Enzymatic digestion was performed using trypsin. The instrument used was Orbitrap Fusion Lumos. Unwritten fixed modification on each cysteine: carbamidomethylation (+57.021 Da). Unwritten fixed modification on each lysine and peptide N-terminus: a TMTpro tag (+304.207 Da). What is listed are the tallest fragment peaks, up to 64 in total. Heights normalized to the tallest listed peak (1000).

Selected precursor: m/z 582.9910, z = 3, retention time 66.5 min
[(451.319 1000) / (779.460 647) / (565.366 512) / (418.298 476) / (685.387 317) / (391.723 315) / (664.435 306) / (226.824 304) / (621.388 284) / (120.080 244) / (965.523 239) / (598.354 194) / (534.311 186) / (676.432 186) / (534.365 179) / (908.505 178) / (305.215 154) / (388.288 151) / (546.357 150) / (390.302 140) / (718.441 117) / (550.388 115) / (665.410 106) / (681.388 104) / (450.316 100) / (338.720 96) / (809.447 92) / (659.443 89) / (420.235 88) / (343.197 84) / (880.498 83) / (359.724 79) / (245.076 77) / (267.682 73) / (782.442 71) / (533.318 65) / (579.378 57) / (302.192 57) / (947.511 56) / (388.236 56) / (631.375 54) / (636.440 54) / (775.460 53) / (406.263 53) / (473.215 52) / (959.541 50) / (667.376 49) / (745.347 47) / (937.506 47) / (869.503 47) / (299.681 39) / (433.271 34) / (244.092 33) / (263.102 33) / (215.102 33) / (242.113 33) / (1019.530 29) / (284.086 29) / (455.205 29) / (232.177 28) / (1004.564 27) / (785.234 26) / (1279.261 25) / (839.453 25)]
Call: IFVDEGPSM[Oxidation]K
Probability: 0.99
Molecular formula: C66[13C]14H129N13[15N]4O23S
Calculated monoisotopic mass: 1745.9519 Da
Precursor error: -0.4 ppm
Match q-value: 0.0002
Ions assigned: 120.080 (imm. F), 215.102 (int. VD), 242.113 (int. GPS), 245.076 (int. DE), 267.682 (y2-CH4SO²⁺), 299.681 (y2²⁺), 305.215 (intact tag), 343.197 (y3²⁺), 359.724 (y4-CH4SO²⁺), 388.236 (y5-CH4SO²⁺), 390.302 (a1), 391.723 (y4²⁺), 418.298 (b1), 420.235 (y5²⁺), 451.319 (y1), 565.366 (b2), 598.354 (y2), 621.388 (y3-CH4SO), 636.440 (a3), 664.435 (b3), 667.376 (y3-H2O), 685.387 (y3), 718.441 (y4-CH4SO), 775.460 (y5-CH4SO), 779.460 (b4), 782.442 (y4), 839.453 (y5), 908.505 (b5), 947.511 (b6-H2O), 965.523 (b6), 1019.530 (y7-CH4SO)